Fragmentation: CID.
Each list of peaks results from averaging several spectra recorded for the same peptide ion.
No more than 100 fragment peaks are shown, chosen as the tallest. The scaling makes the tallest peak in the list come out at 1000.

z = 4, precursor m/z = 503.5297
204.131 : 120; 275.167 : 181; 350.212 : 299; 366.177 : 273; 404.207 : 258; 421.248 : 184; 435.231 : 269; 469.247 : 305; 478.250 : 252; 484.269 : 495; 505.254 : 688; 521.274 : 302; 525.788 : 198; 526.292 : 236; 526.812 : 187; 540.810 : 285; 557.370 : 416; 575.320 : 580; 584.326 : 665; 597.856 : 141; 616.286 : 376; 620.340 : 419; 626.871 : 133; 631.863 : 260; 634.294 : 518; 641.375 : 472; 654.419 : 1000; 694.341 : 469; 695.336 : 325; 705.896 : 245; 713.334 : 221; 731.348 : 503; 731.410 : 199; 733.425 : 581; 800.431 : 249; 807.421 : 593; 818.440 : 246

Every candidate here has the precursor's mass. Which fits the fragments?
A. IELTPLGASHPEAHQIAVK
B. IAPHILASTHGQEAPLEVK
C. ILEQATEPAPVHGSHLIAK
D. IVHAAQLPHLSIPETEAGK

Option D. The b and y ion matches total 0 for A, 0 for B, 1 for C and 14 for D.

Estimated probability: 99%
Peak annotations:
ion	m/z
y5	505.25
b11++	584.33
b7	733.43
b11-H2O++	575.32
y6	634.29
y7	731.35
b9++	484.27
b6	620.34
y6-H2O	616.29
b3	350.21
b10++	540.81
y7++	366.18
internal PHLS	435.23
b12-H2O++	631.86
y4	404.21
y7-H2O	713.33
b4	421.25
y3	275.17
y2	204.13